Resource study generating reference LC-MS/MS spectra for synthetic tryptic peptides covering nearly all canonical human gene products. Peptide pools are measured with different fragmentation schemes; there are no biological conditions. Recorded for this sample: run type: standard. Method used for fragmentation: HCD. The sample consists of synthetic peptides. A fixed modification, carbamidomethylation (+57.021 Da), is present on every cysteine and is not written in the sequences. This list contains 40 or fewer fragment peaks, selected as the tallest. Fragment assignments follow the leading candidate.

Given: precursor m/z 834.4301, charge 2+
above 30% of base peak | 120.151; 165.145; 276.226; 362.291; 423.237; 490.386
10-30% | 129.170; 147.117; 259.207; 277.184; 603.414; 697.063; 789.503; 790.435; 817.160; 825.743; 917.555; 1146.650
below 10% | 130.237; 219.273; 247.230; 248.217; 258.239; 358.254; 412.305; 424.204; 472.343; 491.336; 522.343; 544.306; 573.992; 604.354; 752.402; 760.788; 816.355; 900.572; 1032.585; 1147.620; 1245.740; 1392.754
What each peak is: 1392.754 [y11+]
Plausible peptides:
  FQFVNDQWIKSQK (60%)